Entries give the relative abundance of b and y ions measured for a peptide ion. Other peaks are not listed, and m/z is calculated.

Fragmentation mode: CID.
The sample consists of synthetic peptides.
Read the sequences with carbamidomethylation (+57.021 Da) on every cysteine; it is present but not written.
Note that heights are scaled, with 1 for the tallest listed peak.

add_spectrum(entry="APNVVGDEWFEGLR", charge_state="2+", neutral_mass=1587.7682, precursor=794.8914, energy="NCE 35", x=np.array([1108.506,1207.574,759.373,382.208,481.277,621.336,807.415,936.457,1051.484,474.267,653.325,1306.643,345.224,1244.558,283.140,538.298,710.846,968.447,1420.686,604.291,653.825,782.368,1115.516,1414.664]), ab=np.array([1.000,0.640,0.220,0.200,0.170,0.150,0.150,0.150,0.150,0.070,0.070,0.070,0.060,0.050,0.040,0.040,0.040,0.040,0.040,0.030,0.030,0.030,0.030,0.020]), ion=["y9","y10","y13++","b4","b5","y5","y6","y7","y8","y4","b7","y11","y3","b11","b3","b6","y12++","b9","y12","y10++","y11++","b8","b10","b13"])

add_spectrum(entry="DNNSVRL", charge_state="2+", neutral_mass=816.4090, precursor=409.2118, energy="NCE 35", x=np.array([588.346,387.271,230.077,474.303,288.203,343.664,686.322,431.152,344.120,132.102,351.698,294.677,530.221]), ab=np.array([1.000,0.750,0.688,0.688,0.646,0.583,0.333,0.271,0.208,0.167,0.146,0.125,0.125]), ion=["y5","y3","b2","y4","y2","b6++","b6","b4","b3","y1","y6++","y5++","b5"])

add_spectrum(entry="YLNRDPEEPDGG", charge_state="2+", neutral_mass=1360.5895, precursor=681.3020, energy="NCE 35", x=np.array([1017.464,345.140,615.275,643.786,662.326,888.421,700.278,547.299,1085.449,815.305,474.183,509.235,557.762,971.406,248.088,277.155,599.770]), ab=np.array([1.000,0.420,0.140,0.140,0.140,0.140,0.130,0.070,0.070,0.060,0.050,0.030,0.030,0.020,0.010,0.010,0.010]), ion=["b8","y4","b10++","b11++","b5","b7","y7","b4","y10","y8","y5","b8++","b9++","y9","y3","b2","y11++"])

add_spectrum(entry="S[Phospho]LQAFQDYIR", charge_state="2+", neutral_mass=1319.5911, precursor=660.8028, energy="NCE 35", x=np.array([912.457,841.420,694.352,409.148,566.293,520.762,480.185,627.254,451.266,288.203,1040.516,281.090,755.312,1146.487,870.339,577.304,1033.403]), ab=np.array([1.000,0.730,0.560,0.370,0.360,0.320,0.270,0.160,0.140,0.100,0.080,0.060,0.060,0.040,0.030,0.020,0.020]), ion=["y7","y6","y5","b3","y4","y8++","b4","b5","y3","y2","y8","b2","b6","b9","b7","y9++","b8"])

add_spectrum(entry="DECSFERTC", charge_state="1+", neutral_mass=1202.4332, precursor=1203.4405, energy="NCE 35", x=np.array([1088.414,959.371,924.352,1025.399,436.197,799.340,712.308]), ab=np.array([1.000,0.350,0.130,0.110,0.070,0.050,0.020]), ion=["y8","y7","b7","b8","y3","y6","y5"])

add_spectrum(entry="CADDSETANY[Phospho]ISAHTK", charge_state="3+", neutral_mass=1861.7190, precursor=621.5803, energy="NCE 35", x=np.array([816.333,593.269,701.306,543.289,758.819,656.373,507.226,808.290,542.745,851.851,1013.445,232.075,456.257,657.790,899.402,347.102,462.129,450.205,858.814,248.160,385.219,549.161,850.288,964.331,328.690,678.204,1084.482,1207.361,779.251,1185.530]), ab=np.array([1.000,0.280,0.270,0.240,0.220,0.210,0.190,0.170,0.140,0.140,0.120,0.100,0.080,0.080,0.080,0.060,0.060,0.050,0.050,0.040,0.040,0.040,0.040,0.040,0.030,0.030,0.030,0.030,0.020,0.010]), ion=["y14++","y10++","y12++","y5","y13++","y6","y8++","b14++","y9++","y15++","y8","b2","y4","y11++","y7","b3","b4","y7++","b15++","y2","y3","b5","b8","b9","y6++","b6","y9","b10","b7","y10"])

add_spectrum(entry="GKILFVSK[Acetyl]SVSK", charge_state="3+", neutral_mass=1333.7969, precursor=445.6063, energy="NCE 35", x=np.array([677.383,339.195,329.718,559.360,658.429,388.729,462.263,412.292,551.337,420.245,590.351,594.853,373.234,458.287,234.145,206.650,186.124,575.348,776.451,295.679,299.208,501.803,147.113,280.184,333.213,518.805,210.626,639.395,745.461]), ab=np.array([1.000,0.660,0.590,0.410,0.370,0.340,0.340,0.310,0.310,0.260,0.250,0.230,0.160,0.160,0.140,0.090,0.070,0.070,0.070,0.060,0.060,0.060,0.050,0.050,0.050,0.040,0.030,0.020,0.020]), ion=["y6","y6++","b6++","b5","b6","y7++","y8++","b4","b10++","y4","y5","b11++","b7++","b8++","y2","b4++","b2","y10++","y7","y5++","b3","b9++","y1","b5++","y3","y9++","y4++","y11++","b7"])

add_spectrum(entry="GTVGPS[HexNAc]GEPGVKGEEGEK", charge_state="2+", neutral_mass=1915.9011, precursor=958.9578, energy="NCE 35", x=np.array([1029.521,648.284,830.389,776.378,879.923,462.219,1215.585,1584.739,333.177,792.873,801.878,1455.696,932.468,1158.564,728.352,875.447,885.905,1269.632,515.264,591.262,888.395,930.447,1326.654,1602.749,1659.771,315.166,608.296,821.384,1770.803]), ab=np.array([1.000,0.270,0.190,0.150,0.140,0.120,0.090,0.070,0.060,0.060,0.060,0.060,0.050,0.050,0.040,0.030,0.030,0.030,0.020,0.020,0.020,0.020,0.020,0.020,0.020,0.010,0.010,0.010,0.010]), ion=["y10","y6","y15++","y7","y16++","y4","y12","b15","y3","b15++","y14++","b14","y9","y11","b14++","y8","b17++","b12","y10++","y5","b8","y17++","b13","y14","y15","b4","y12++","b16++","b17"])

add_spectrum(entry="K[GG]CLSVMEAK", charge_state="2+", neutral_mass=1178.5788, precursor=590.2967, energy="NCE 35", x=np.array([777.417,664.333,962.443,478.233,516.260,218.150,403.176,937.448,702.360,1033.480,833.401,577.301,347.193,517.244,481.725,603.292,289.154,417.204,389.212,469.228]), ab=np.array([1.000,0.700,0.490,0.410,0.380,0.310,0.290,0.250,0.230,0.220,0.180,0.170,0.110,0.060,0.050,0.050,0.040,0.030,0.020,0.020]), ion=["y7","y6","b7","y4","b3","y2","b2","y8","b5","b8","b6","y5","y3","b8++","b7++","b4","y5++","b6++","y7++","y8++"])

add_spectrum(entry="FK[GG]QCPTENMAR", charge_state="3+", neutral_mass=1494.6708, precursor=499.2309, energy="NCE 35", x=np.array([491.239,409.695,438.705,620.282,489.710,678.303,390.214,553.740,721.330,377.197,339.655,518.272,246.156,625.768,818.383,388.181,560.248,661.287,175.119,310.645,674.808,876.403,259.640,503.227,775.356,1005.446,189.102,361.169]), ab=np.array([1.000,0.870,0.740,0.650,0.640,0.440,0.350,0.260,0.230,0.220,0.210,0.190,0.170,0.170,0.160,0.150,0.150,0.150,0.090,0.080,0.080,0.040,0.030,0.020,0.020,0.020,0.010,0.010]), ion=["y4","y7++","b6++","y5","y8++","b4","b2","y9++","y6","y3","b4++","b3","y2","b9++","y7","b5++","b8++","b10++","y1","y5++","y10++","b6","b3++","b7++","b5","b7","y3++","y6++"])

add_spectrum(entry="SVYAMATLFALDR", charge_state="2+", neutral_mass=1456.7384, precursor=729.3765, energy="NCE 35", x=np.array([621.336,474.267,906.504,835.467,636.326,403.230,1037.545,837.417,984.486,1168.607,290.146,1055.523,623.286,1108.582,421.208,552.249,734.420,1271.645,350.171,1283.634]), ab=np.array([1.000,0.560,0.470,0.460,0.420,0.370,0.370,0.230,0.220,0.180,0.160,0.160,0.150,0.110,0.100,0.090,0.090,0.090,0.080,0.040]), ion=["y5","y4","y8","y7","y11++","y3","y9","b8","b9","b11","y2","b10","b6","y10","b4","b5","y6","y11","b3","b12"])

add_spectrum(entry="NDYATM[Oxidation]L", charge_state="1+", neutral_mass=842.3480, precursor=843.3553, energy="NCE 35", x=np.array([712.261,380.185,565.225,614.285,451.222,729.312,393.140,464.178,279.137]), ab=np.array([1.000,0.460,0.380,0.330,0.290,0.220,0.120,0.110,0.100]), ion=["b6","y3","b5","y5","y4","y6","b3","b4","y2"])

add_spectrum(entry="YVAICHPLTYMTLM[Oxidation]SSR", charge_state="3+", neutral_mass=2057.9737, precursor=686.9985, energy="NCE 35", x=np.array([899.422,863.410,806.868,675.323,710.350,496.218,609.302,263.139,841.391,609.797,658.323,725.846,726.852,855.906,334.176,349.183,528.271,553.254,782.389,948.462,421.199,477.747,502.731,744.350,1105.502]), ab=np.array([1.000,0.110,0.090,0.080,0.080,0.070,0.070,0.060,0.040,0.030,0.030,0.030,0.030,0.030,0.020,0.020,0.020,0.020,0.020,0.020,0.010,0.010,0.010,0.010,0.010]), ion=["b15++","y14++","y13++","b11++","y6","y4","y5","b2","y7","y10++","y11++","b12++","y12++","b14++","b3","y3","b9++","y9++","b13++","y16++","y7++","b8++","y8++","b6","y9"])